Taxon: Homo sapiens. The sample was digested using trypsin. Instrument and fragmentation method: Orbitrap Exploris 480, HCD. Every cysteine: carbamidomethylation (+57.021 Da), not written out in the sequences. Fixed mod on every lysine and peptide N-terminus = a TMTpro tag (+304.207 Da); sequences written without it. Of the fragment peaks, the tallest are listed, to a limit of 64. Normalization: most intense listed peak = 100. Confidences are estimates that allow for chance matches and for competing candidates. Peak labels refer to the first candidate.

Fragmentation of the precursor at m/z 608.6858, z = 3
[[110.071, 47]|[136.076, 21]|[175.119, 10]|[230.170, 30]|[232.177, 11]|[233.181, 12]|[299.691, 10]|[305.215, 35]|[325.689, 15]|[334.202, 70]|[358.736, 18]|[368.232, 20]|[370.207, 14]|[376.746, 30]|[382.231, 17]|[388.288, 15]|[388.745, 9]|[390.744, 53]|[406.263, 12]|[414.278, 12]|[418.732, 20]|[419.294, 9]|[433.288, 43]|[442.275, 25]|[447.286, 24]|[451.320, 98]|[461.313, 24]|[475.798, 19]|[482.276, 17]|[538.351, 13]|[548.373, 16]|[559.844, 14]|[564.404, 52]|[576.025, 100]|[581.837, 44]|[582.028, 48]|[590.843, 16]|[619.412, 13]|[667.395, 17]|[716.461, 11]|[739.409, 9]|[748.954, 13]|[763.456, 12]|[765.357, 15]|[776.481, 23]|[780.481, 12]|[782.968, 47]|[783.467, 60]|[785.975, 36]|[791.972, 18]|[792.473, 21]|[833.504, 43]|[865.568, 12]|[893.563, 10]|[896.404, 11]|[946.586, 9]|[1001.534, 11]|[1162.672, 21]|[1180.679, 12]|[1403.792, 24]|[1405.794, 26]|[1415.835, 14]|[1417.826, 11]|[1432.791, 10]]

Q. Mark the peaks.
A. Imm-H at 110.071 | b2++ at 299.691 | cleaved tag at 305.215 | b3-H3PO4++ at 334.202 | y4++ at 388.745 | b4-H3PO4++ at 390.744 | b5-H3PO4++ at 447.286 | y1 at 451.320 | b1 at 461.313 | b6-H3PO4++ at 475.798 | y2 at 564.404 | parent-H3PO4+++ at 576.025 | b8-H3PO4++ at 581.837 | b3-H3PO4 at 667.395 | y4 at 776.481 | b4-H3PO4 at 780.481 | y5 at 833.504 | b5-H3PO4 at 893.563 | y6 at 946.586 | b8-H3PO4 at 1162.672

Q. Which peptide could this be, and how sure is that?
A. RHS[+79.9663]LIGPDIK, firm

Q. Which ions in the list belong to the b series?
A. b1 and b2.